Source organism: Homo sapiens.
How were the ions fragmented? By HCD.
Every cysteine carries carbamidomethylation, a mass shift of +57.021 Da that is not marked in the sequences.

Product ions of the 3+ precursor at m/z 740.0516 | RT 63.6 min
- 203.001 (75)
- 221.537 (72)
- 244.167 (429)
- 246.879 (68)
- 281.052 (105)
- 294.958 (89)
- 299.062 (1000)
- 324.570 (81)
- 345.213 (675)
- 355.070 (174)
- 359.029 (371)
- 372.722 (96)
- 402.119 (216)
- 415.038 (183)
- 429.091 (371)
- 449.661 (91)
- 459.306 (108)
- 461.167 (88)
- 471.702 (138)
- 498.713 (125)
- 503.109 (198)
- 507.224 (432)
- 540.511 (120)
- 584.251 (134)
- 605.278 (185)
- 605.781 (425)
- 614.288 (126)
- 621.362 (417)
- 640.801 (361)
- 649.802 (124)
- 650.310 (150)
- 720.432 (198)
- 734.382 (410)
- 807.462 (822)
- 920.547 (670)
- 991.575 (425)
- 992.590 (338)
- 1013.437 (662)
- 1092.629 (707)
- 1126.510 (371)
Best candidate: LYHDPSNDAITALSVYLTPK
How sure: 0.99
Lower-ranked matches: none
Calculated monoisotopic mass: 2217.1317 Da
Explained intensity: 65%
Backbone bonds with an ion: 10 of 19
From protein: BTB/POZ domain-containing protein KCTD3 (KCTD3, Q9Y597)
Protein's organism: Homo sapiens
Neutral mass: 2217.133 Da
Matched peaks:
- 203.001 (75) (none)
- 221.537 (72) (none)
- 244.167 (429) (y2)
- 246.879 (68) (none)
- 281.052 (105) (none)
- 294.958 (89) (none)
- 299.062 (1000) (none)
- 324.570 (81) (none)
- 345.213 (675) (y3)
- 355.070 (174) (none)
- 359.029 (371) (none)
- 372.722 (96) (none)
- 402.119 (216) (none)
- 415.038 (183) (none)
- 429.091 (371) (none)
- 449.661 (91) (none)
- 459.306 (108) (none)
- 461.167 (88) (none)
- 471.702 (138) (b8(2+))
- 498.713 (125) (b9-NH3(2+))
- 503.109 (198) (none)
- 507.224 (432) (b9(2+))
- 540.511 (120) (none)
- 584.251 (134) (none)
- 605.278 (185) (b11-H2O(2+))
- 605.781 (425) (b11-NH3(2+))
- 614.288 (126) (b11(2+))
- 621.362 (417) (y5)
- 640.801 (361) (b12-H2O(2+))
- 649.802 (124) (b12(2+))
- 650.310 (150) (none)
- 720.432 (198) (y6)
- 734.382 (410) (p-NH3(3+))
- 807.462 (822) (y7)
- 920.547 (670) (y8)
- 991.575 (425) (y9)
- 992.590 (338) (none)
- 1013.437 (662) (b9)
- 1092.629 (707) (y10)
- 1126.510 (371) (b10)